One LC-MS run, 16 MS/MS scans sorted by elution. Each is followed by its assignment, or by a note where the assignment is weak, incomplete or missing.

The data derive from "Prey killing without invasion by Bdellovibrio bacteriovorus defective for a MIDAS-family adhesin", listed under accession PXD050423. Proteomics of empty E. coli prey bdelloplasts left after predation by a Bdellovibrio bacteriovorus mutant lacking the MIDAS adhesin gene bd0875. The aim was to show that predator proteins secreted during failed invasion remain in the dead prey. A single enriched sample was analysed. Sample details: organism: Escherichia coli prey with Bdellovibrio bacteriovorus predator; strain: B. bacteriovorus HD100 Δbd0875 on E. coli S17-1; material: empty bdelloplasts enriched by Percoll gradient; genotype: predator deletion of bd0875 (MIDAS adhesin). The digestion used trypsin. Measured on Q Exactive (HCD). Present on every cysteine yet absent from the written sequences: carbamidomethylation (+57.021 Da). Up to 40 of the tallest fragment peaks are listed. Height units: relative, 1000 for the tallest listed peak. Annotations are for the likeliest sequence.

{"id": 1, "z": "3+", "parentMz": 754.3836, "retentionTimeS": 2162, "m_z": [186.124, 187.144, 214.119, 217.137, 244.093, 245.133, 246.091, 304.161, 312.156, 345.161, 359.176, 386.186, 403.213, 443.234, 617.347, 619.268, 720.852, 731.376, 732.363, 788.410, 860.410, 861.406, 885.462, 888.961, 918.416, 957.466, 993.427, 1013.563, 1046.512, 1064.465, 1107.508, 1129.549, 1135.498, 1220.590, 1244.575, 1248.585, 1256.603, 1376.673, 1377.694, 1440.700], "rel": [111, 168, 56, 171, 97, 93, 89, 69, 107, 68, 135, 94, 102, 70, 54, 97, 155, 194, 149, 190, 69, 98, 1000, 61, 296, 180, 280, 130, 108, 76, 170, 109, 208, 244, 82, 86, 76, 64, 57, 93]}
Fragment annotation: 403.21: y3 +PMR; 617.35: y5 +TL; 788.41: y7 +GN; 885.46: y8 +P; 443.23: y8++; 1013.56: y9 +K; 888.96: y17++; 244.09: b3 +AGD; 993.43: b10; 1064.47: b11 +A; 1135.50: b12 +A; 1248.59: b13 +I; 1376.67: b14 +K; 386.19: y3-NH3; 1107.51: a12; 1220.59: a13
Possible peptides:
#1 AGDQIQSGVDAAIKPGNTLPMR + a sodium ion in place of a proton (+21.982 Da) (site open) (good)

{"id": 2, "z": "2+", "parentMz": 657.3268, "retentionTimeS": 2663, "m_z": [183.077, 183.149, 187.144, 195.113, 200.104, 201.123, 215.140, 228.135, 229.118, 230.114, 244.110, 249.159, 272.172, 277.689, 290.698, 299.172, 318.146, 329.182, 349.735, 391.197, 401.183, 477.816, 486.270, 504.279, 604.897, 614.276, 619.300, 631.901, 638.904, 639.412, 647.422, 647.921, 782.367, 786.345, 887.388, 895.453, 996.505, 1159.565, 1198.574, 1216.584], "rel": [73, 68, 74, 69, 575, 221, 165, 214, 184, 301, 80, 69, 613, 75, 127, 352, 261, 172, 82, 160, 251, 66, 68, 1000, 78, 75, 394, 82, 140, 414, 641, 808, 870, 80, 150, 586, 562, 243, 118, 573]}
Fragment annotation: 391.20: y3 +SER; 504.28: y4 +L; 619.30: y5 +D; 782.37: y6 +Y; 895.45: y7 +L; 996.51: y8 +T; 1159.57: y9 +Y; 1216.58: y10 +G; 318.15: b3 +PGY; 486.27: y4-H2O; 1198.57: y10-H2O; 401.18: b4-H2O; 187.14: int(TL-CO); 201.12: int(LS); 215.14: int(TL); 229.12: int(DL)
Possible peptides:
#1 PGYTLYDLSER (good)
Modifications: none
Formula: C59H88N14O20
Backbone bonds with an ion: 8 of 10

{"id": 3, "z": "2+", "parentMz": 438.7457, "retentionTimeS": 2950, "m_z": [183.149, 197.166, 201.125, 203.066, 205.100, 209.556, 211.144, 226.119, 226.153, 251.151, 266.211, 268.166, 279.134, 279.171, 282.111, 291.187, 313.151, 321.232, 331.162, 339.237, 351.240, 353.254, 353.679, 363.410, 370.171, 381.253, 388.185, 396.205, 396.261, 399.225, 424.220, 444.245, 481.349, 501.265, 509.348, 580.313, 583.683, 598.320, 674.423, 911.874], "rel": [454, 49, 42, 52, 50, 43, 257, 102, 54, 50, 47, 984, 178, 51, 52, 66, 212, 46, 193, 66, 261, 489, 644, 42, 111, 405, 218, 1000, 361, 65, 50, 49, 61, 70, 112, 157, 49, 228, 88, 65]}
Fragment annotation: none made
Possible peptides: no confident match

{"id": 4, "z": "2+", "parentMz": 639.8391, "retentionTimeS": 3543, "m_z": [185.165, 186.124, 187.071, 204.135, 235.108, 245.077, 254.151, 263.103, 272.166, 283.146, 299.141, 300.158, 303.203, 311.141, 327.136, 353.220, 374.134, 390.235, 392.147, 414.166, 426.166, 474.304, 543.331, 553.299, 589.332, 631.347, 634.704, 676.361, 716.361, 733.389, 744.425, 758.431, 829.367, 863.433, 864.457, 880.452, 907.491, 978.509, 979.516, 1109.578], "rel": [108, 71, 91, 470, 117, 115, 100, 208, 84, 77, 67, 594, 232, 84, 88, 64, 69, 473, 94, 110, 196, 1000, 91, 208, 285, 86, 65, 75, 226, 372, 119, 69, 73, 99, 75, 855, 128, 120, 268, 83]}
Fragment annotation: 474.30: y4; 589.33: y5 +N[+0.9840]; 676.36: y6 +S; 733.39: y7 +G; 880.45: y8 +F; 979.52: y9 +V; 187.07: b2 +AD; 300.16: b3 +L; 716.36: y7-NH3; 863.43: y8-NH3
Possible peptides:
#1 ADLVFGSN[+0.9840]SVLR (firm)
Modifications: deamidation on N8
Formula: C56H91N15O19
Backbone bonds with an ion: 7 of 11

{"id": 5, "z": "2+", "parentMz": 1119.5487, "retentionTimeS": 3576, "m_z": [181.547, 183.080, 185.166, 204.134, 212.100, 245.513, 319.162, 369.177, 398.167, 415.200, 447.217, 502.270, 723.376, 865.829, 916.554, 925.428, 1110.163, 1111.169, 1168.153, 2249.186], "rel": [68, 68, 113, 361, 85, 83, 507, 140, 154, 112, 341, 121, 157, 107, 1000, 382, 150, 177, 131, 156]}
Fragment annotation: 204.13: y2 +GK; 319.16: y3 +N[+0.9840]; 447.22: y5 +GA; 723.38: y7 +YL; 925.43: y9 +SD; 185.17: a2
Possible peptides:
#1 VIGTATSENGAQAISDYLGAN[+0.9840]GK (tentative)

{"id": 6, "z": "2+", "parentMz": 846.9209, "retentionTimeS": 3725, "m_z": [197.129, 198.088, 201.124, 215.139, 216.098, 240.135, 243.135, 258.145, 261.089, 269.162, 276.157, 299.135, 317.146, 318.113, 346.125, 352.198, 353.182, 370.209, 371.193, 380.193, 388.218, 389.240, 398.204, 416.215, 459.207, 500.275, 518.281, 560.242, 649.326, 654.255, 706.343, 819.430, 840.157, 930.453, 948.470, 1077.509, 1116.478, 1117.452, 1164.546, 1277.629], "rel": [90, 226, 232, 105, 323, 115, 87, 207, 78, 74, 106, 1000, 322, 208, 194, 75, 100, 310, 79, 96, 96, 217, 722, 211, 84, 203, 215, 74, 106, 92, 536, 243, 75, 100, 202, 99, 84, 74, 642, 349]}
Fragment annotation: 276.16: y2 +EK; 389.24: y3 +L; 518.28: y4 +E; 649.33: y5 +M; 706.34: y6 +G; 819.43: y7 +I; 948.47: y8 +E; 1077.51: y9 +E; 1164.55: y10 +S; 1277.63: y11 +I; 216.10: b3 +TGG; 317.15: b4 +T; 416.22: b5 +V; 258.15: y2-H2O; 500.28: y4-H2O; 930.45: y8-H2O; 198.09: b3-H2O; 299.14: b4-H2O; 398.20: b5-H2O; 388.22: a5; 201.12: int(TV); 215.14: int(EI-CO); 243.14: int(EI); 261.09: int(ME); 318.11: int(GME); 346.13: int(SEE); 459.21: int(ISEE)
Possible peptides:
#1 TGGTVISEEIGMELEK (firm)
Modifications: none
Formula: C71H121N17O28S
Backbone bonds with an ion: 12 of 15

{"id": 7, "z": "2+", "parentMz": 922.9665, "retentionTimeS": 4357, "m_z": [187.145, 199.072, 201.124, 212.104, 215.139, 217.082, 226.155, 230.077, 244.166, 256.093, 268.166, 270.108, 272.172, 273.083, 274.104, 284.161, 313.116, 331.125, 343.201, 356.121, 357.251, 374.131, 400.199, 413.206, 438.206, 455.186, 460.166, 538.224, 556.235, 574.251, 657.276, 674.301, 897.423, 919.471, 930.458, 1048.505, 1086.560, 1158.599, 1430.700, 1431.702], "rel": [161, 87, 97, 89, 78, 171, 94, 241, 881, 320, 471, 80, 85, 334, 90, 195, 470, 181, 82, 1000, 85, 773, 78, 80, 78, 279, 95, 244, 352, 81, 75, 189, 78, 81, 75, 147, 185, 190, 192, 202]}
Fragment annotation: 244.17: y2 +PK; 357.25: y3 +I; 1158.60: y10; 273.08: b3 +[+43.0058]-GGD; 374.13: b4 +T; 574.25: b6 +VT; 226.16: y2-H2O; 356.12: b4-H2O; 455.19: b5-H2O; 556.24: b6-H2O; 187.15: int(TL-CO); 199.07: int(DT-H2O); 201.12: int(TV); 215.14: int(TL); 217.08: int(DT); 256.09: int(GDT-H2O); 274.10: int(GDT); 343.20: int(LTQ); 460.17: int(NETD)
Possible peptides:
#1 [+43.0058]-GGDTVTLNETDLTQIPK (tentative)

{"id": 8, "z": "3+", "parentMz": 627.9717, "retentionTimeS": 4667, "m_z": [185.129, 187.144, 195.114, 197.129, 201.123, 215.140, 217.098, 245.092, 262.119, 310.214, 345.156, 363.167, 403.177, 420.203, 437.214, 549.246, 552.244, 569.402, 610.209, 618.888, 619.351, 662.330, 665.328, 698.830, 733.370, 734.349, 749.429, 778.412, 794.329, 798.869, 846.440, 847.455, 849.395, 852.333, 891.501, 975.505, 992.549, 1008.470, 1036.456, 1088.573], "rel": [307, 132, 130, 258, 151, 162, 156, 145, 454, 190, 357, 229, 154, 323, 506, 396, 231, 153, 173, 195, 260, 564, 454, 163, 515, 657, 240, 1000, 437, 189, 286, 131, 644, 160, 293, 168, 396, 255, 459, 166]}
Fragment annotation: 420.20: y3 +NMR; 549.25: y4 +E; 662.33: y5 +I; 733.37: y6 +A; 1088.57: y9 +IEL; 698.83: y12++ +NGD[+21.9819]; 734.35: y13++ +A; 798.87: y14++ +E; 849.40: y15++ +T; 185.13: b2 +AL; 794.33: b8; 1036.46: b10 +IE; 403.18: y3-NH3; 187.14: int(LT-CO); 197.13: int(LT-H2O); 215.14: int(LT)
Possible peptides:
#1 ALTEANGDIELAIENMR + a sodium ion in place of a proton (+21.982 Da) (site open) (good)

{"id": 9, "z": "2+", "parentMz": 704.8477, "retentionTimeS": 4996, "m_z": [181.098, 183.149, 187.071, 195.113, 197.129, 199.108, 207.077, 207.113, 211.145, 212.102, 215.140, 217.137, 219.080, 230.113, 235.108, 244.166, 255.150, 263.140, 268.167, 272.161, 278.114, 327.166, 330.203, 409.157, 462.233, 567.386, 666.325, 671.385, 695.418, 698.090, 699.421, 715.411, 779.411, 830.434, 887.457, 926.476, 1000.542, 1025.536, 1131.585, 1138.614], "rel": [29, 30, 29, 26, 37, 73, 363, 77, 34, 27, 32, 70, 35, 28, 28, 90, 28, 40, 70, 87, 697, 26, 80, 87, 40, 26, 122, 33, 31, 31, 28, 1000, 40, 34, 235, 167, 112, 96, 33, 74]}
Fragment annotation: 715.41: y7; 830.43: y8 +D; 887.46: y9 +G; 1000.54: y10 +I; 1131.59: y11 +M; 207.08: b1 +[+43.0058]-Y; 278.11: b2 +A; 409.16: b3 +M; 181.10: int(PT-H2O); 197.13: int(LT-H2O); 199.11: int(PT); 212.10: int(TGA-H2O); 215.14: int(LT); 230.11: int(TGA); 327.17: int(PTGA)
Possible peptides:
#1 [+43.0058]-YAMIGDPTGALTR (good)
Modifications: carbamylation on the N-terminus
Formula: C60H97N17O20S
Backbone bonds with an ion: 6 of 12

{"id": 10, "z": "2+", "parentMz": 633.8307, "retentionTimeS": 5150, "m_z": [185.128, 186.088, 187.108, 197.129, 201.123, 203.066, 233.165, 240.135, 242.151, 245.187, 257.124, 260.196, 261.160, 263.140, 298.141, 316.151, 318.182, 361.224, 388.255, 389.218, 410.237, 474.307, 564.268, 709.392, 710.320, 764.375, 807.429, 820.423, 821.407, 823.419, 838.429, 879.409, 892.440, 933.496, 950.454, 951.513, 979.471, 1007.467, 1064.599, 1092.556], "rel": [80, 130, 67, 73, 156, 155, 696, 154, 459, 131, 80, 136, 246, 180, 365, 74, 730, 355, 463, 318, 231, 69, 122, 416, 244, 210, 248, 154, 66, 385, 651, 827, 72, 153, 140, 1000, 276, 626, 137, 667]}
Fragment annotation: 260.20: y2 +IK; 388.26: y4 +AG; 709.39: y7 +AID[+21.9819]; 838.43: y8 +E; 951.51: y9 +L; 1064.60: y10 +I; 203.07: b2 +DS; 316.15: b3 +I; 879.41: b8; 950.45: b9 +A; 1007.47: b10 +G; 820.42: y8-H2O; 821.41: y8-NH3; 933.50: y9-H2O; 298.14: b3-H2O; 979.47: a10; 185.13: int(AI); 201.12: int(SI); 242.15: int(AGI)
Possible peptides:
#1 DSILEAIDAGIK + a sodium ion in place of a proton (+21.982 Da) (site open) (good)

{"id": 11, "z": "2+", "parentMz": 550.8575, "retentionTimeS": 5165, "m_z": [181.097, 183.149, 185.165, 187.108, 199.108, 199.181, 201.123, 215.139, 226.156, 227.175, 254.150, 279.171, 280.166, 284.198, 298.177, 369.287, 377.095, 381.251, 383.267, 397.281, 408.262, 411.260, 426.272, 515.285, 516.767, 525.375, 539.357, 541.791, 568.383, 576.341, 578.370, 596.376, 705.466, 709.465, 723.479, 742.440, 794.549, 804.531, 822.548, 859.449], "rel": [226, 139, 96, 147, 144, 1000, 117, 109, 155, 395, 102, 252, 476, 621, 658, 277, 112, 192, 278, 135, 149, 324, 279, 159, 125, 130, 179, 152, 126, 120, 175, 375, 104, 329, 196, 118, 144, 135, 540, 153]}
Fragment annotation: 279.17: y2 +IF; 576.34: y5 +PTV; 227.18: b2 +IL; 284.20: b3 +G; 397.28: b4 +L; 525.38: b5 +K; 723.48: b7 +PT; 822.55: b8 +V; 705.47: b7-H2O; 804.53: b8-H2O; 199.18: a2; 369.29: a4; 794.55: a8; 280.17: int(PTV-H2O); 298.18: int(PTV); 411.26: int(PTVI); 426.27: int(KPTV)
Possible peptides:
#1 ILGLKPTVIF (firm)
Modifications: none
Formula: C55H93N11O12
Backbone bonds with an ion: 6 of 9

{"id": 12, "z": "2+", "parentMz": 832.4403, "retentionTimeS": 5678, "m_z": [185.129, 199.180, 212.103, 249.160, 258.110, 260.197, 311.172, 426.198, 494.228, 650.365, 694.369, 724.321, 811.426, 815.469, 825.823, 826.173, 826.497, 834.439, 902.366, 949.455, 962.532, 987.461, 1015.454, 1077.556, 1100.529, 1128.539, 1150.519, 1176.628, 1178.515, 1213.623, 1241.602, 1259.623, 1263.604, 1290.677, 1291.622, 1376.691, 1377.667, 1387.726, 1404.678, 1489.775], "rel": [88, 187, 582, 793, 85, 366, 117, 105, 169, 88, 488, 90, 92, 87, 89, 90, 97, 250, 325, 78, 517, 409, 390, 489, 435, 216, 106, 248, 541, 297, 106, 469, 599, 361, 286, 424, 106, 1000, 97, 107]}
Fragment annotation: 260.20: y2 +LK; 1077.56: y9; 1176.63: y10 +V; 1290.68: y11 +N; 1387.73: y12 +P; 694.37: y12++; 724.32: b6; 1178.52: b10; 1291.62: b11 +I; 1404.68: b12 +I; 249.16: a2; 1150.52: a10; 1263.60: a11; 1376.69: a12; 212.10: int(PN); 311.17: int(PNV)
Possible peptides:
#1 LYPNVDFYSGIILK, carrying a sodium ion in place of a proton (+21.982 Da) at an undetermined site (good)

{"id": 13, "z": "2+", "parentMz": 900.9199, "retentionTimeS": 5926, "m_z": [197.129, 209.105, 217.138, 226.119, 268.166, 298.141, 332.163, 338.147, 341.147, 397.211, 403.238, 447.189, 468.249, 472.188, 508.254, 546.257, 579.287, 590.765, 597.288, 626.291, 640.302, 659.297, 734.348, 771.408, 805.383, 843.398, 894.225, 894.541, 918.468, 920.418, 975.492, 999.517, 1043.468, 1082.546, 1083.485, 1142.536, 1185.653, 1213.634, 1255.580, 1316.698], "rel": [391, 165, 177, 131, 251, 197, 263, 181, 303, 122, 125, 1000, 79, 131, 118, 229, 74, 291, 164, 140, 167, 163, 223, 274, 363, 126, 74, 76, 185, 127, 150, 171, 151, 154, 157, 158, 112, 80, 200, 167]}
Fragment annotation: 659.30: y6; 1255.58: y12; 197.13: b2 +VP; 268.17: b3 +A; 546.26: b5 +YD; 843.40: b8 +PEA; 1142.54: b11 +VAE; 640.30: b12++ +H; 298.14: int(PEA); 332.16: int(PAY); 338.15: int(AEH); 397.21: int(PEAV); 447.19: int(PAYD); 468.25: int(PEAVA); 597.29: int(PEAVAE)
Possible peptides:
#1 VPAYDPEAVAEHAIGMM (good)
Modifications: none
Formula: C79H121N19O25S2
Backbone bonds with an ion: 6 of 16

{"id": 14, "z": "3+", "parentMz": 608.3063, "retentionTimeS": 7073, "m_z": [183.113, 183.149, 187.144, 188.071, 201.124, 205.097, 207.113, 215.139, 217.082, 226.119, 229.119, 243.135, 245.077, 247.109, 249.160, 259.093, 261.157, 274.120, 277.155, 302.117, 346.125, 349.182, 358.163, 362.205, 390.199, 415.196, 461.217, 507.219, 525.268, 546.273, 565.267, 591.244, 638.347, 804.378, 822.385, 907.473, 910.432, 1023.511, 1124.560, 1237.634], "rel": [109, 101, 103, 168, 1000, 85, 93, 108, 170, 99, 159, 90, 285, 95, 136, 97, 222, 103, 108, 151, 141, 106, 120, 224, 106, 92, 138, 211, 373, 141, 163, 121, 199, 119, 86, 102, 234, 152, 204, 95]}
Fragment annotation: 390.20: y3 +NEK; 910.43: y8; 1023.51: y9 +I; 1124.56: y10 +T; 1237.63: y11 +I; 229.12: b2 +DL; 201.12: a2; 358.16: int(LDE); 507.22: int(QE[+21.9819]LN)
Possible peptides:
#1 DLDEIITIAGQELNEK and a sodium ion in place of a proton (+21.982 Da), position not fixed by the fragments (tentative)

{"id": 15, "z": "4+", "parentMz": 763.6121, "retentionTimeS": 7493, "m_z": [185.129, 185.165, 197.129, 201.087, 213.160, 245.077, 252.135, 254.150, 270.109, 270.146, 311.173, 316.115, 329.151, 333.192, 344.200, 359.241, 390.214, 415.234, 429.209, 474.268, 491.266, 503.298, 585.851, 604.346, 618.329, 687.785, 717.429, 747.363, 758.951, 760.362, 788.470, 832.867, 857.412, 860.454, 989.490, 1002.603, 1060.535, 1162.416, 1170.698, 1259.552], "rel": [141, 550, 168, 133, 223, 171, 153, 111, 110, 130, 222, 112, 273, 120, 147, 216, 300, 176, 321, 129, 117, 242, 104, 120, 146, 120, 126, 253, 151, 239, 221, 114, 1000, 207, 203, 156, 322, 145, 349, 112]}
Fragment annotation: 333.19: y2 +WK; 390.21: y3 +G; 503.30: y4 +I; 618.33: y5 +D; 747.36: y6 +E; 860.45: y7 +L; 989.49: y8 +E; 1060.54: y9 +A; 213.16: b2 +VI; 344.20: b3 +M; 1259.55: b11; 687.79: b12++ +D; 185.17: a2; 316.12: int(DEA)
Possible peptides:
#1 VIMEGHQGDEYDEALSTLAELEDIGWK with an M+3 precursor (good)
Modifications: none
Formula: C133H202N32O48S
Backbone bonds with an ion: 12 of 26

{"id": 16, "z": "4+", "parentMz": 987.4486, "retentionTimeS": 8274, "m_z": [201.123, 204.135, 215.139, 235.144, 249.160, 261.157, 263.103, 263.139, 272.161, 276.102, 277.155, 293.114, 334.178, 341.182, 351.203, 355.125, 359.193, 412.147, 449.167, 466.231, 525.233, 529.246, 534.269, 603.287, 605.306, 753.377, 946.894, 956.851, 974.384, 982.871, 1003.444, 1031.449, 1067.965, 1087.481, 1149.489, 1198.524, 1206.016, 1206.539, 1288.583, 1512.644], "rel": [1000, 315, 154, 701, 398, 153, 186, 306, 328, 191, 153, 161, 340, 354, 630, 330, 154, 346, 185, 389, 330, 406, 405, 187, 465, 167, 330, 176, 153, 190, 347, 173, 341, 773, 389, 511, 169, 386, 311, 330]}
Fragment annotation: 204.14: y2 +GK; 351.20: y3 +F; 466.23: y4 +D; 603.29: y5 +H; 946.89: y16++; 1003.44: y17++ +L; 1067.97: y18++ +E; 1149.49: y19++ +Y; 201.12: b2 +SL; 272.16: b3 +A; 359.19: b4 +S; 1198.52: b31+++; 334.18: y3-NH3; 341.18: b4-H2O; 529.25: b6-H2O; 235.14: int(YV-CO); 249.16: int(IY-CO); 263.10: int(FD); 263.14: int(YV); 276.10: int(SMG); 277.16: int(IY); 293.11: int(YE); 449.17: int(FDAD); 525.23: int(YVFD)
Possible peptides:
#1 SLASMGIYVFDADYLYELLEEDDRDENSSHDFGK with an M+3 precursor (good)
Modifications: none
Formula: C173H251N41O63S
Backbone bonds with an ion: 11 of 33